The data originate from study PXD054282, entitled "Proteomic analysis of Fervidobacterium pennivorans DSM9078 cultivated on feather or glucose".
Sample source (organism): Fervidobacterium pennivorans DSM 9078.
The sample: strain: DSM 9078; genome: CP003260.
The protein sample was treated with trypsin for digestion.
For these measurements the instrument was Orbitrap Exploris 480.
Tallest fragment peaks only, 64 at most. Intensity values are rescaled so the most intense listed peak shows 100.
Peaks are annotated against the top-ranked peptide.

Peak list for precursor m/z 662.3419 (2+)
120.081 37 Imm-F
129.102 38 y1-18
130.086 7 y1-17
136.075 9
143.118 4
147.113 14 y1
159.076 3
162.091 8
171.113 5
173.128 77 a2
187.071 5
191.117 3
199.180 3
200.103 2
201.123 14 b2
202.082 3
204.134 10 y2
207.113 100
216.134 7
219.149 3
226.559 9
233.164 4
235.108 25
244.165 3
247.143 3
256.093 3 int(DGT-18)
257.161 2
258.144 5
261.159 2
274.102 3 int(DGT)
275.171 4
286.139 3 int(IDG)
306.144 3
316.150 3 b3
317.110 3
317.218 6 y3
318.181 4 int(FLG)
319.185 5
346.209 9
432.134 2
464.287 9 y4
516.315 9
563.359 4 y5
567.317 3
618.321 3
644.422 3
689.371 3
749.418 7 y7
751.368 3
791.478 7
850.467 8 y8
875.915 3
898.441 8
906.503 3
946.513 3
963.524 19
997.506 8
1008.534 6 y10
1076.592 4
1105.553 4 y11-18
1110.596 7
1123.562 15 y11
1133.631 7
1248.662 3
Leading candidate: SIDGTTGEVFLGK, firm, 99%
Modified residues: none; Molecular formula: C58H94N14O21; Cleavages seen: 9 of 12; Protein: Pyruvate, phosphate dikinase (Ferpe_0884, H9UBV4); Protein positions: 502-514; Organism: Fervidobacterium pennivorans; Observed mass: 1322.669 Da